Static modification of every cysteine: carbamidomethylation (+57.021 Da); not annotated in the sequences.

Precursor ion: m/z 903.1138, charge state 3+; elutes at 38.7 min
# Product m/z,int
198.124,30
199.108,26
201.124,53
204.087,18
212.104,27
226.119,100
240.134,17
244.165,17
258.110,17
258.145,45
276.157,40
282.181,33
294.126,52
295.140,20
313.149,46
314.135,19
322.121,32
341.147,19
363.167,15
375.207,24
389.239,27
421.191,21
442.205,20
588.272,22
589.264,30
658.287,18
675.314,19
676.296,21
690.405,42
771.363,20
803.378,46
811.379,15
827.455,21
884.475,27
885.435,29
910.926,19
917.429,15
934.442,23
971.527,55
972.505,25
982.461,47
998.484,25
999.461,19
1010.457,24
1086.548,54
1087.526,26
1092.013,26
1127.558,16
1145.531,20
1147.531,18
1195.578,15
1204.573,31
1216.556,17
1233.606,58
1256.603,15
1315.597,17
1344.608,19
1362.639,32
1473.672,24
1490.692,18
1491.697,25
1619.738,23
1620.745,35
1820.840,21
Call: LSVPQSFQSIEQ[Deamidated]EFDSGHSTLIEK (confidence 95%)
Modifications: deamidation on Q12; Elemental formula: C119H183N29O43; Share of listed intensity explained: 47%; Bonds covered: 15 of 23; Neutral mass: 2706.320 Da; Residues the ladder does not order: L1-S2, P4-Q5, S6-Q8, S9-I10, S19-L21, E23-K24
Interpreted peaks: [(1233.606, "y11"), (971.527, "y9"), (1086.548, "y10"), (201.124, "b2"), (313.149, "PQS internal"), (803.378, "y21+++"), (258.145, "y2-H2O"), (690.405, "y6"), (276.157, "y2"), (1620.745, "y14"), (282.181, "b3-H2O"), (1362.639, "y12"), (1204.573, "y21++"), (884.475, "y8"), (389.239, "y3"), (1092.013, "y19++"), (1491.697, "y13"), (1473.672, "y13-H2O"), (1820.840, "y16"), (827.455, "y7"), (295.140, "PQS-H2O internal"), (675.314, "PQSFQS internal"), (910.926, "y16++"), (1147.531, "y20-NH3++"), (363.167, "QSF internal"), (1195.578, "y21-H2O++")]

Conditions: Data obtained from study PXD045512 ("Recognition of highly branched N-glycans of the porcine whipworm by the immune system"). The biological source of the sample is Trichuris suis. The study characterises N-glycans of the porcine whipworm Trichuris suis and tests their recognition by lectins, C-reactive protein and infected pig sera using a natural glycan microarray. The deposited LC-MS/MS run is a proteomic identification of a selected SDS-PAGE gel band from worm material. Digestion enzyme: trypsin. Acquired on Q Exactive.